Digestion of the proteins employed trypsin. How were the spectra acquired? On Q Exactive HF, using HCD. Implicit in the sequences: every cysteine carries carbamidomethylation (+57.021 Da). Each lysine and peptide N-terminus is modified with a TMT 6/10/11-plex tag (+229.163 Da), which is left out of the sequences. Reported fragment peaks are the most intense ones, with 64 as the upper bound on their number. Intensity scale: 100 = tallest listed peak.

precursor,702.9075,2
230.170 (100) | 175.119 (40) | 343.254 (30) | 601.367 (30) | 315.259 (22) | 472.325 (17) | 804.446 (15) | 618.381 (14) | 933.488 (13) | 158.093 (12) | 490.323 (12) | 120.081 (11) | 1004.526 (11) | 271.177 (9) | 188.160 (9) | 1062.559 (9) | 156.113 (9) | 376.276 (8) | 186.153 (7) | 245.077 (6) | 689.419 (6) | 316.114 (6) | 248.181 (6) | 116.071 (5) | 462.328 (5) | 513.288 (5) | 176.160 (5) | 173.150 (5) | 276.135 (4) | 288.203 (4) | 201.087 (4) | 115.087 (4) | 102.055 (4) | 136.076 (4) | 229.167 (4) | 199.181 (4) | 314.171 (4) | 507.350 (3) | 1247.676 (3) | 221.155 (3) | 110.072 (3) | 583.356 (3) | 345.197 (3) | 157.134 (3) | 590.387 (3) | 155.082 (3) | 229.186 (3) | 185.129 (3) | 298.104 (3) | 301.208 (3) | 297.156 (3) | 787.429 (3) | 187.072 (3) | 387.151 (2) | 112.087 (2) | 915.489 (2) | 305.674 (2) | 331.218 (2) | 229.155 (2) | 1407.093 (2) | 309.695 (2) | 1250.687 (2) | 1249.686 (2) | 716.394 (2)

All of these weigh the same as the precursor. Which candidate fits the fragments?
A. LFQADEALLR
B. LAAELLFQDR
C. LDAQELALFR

A (LFQADEALLR). b and y ions matched: 15 for A, 3 for B and 3 for C.

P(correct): 0.99
What each peak is: 230.170 is tag ion, 175.119 is y1, 343.254 is b1, 601.367 is y5, 315.259 is a1, 472.325 is y4, 804.446 is b5, 618.381 is b3, 933.488 is b6, 158.093 is y1-17, 490.323 is b2, 120.081 is imm(F), 1004.526 is b7, 271.177 is y2-17, 1062.559 is y9, 245.077 is internal DE, 689.419 is b4, 316.114 is internal ADE, 462.328 is a2, 276.135 is internal FQ, 288.203 is y2, 201.087 is internal EA, 102.055 is imm(E), 314.171 is internal EAL, 583.356 is y5-18, 157.134 is internal AL-28, 590.387 is a3, 185.129 is internal AL, 298.104 is internal ADE-18, 787.429 is y7, 187.072 is internal AD, 387.151 is internal ADEA, 112.087 is imm(R-17), 915.489 is y8, 716.394 is y6